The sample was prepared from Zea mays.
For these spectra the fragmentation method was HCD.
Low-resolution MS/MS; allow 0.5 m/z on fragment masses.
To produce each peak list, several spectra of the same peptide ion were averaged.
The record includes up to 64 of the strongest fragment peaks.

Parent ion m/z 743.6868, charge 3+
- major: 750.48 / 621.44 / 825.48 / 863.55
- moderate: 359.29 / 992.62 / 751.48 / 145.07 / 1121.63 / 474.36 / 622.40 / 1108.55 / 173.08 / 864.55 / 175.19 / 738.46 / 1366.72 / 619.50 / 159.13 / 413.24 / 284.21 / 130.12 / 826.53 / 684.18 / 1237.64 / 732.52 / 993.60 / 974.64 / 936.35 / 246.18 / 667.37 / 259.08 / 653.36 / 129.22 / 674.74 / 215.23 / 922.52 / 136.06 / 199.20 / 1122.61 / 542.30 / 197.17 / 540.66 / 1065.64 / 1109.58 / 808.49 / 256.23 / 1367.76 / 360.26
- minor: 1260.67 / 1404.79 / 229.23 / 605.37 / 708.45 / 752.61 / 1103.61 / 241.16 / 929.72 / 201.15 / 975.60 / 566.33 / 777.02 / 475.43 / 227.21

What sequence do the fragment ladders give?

With m/z 743.6868 and charge 3+, the precursor has a neutral mass of 2228.039 Da.

We read the y series from the C-terminus, starting from water plus a proton (19.018):
y1 175.19: +156.17 = R
y2 246.18: +70.99 = A
y3 359.29: +113.11 = L/I
y4 474.36: +115.07 = D
y5 621.44: +147.08 = F
y6 750.48: +129.04 = E
y7 863.55: +113.07 = L/I
y8 992.62: +129.07 = E
y9 1121.63: +129.01 = E
y11 1404.79: +283.16 = a gap (could be P + W, in either order)
Whole peptide (MH+) minus the last y ion: 824.26 = a stretch of undetermined residues

The b-ion series, read from the N-terminus, with a start of 1.007 (one proton):
b2 173.08: +172.07 = a gap (could be A + T, or D + G, in either order)
b 667.37: +494.29 = a stretch of undetermined residues
b 738.46: +71.09 = A
b 825.48: +87.02 = S
b 922.52: +97.04 = P
b 1108.55: +186.03 = W
b 1237.64: +129.09 = E
b 1366.72: +129.08 = E

These singly charged ions give only part of the sequence: <gap 172.07><gap 494.29>ASPWEELEFDLAR. I and L are not distinguished.

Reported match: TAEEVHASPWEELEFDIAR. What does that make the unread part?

- TA: calculated 172.085, observed 172.07
- EEVH: calculated 494.213, observed 494.29
Total: 2228.039 Da calculated, 2228.039 Da from the precursor.

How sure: 99%
Explained peaks: 145.07 (a2); 159.13 (immonium W); 173.08 (b2); 175.19 (y1); 229.23 (y2-17); 246.18 (y2); 284.21 (b3-18); 359.29 (y3); 360.26 (y3 M+1); 413.24 (b4-18 or b8(2+)); 474.36 (y4); 475.43 (y4 M+1); 619.50 (b11(2+)); 621.44 (y5); 622.40 (y5 M+1); 667.37 (b6); 684.18 (b12(2+)); 738.46 (b7); 750.48 (y6); 751.48 (y6 M+1); 825.48 (b8); 826.53 (b8 M+1); 863.55 (y7); 864.55 (y7 M+1); 922.52 (b9); 936.35 (b16(2+)); 974.64 (y8-18); 992.62 (y8); 993.60 (y8 M+1); 1103.61 (y9-18); 1108.55 (b10); 1109.58 (b10 M+1); 1121.63 (y9); 1122.61 (y9 M+1); 1237.64 (b11); 1366.72 (b12); 1367.76 (b12 M+1); 1404.79 (y11)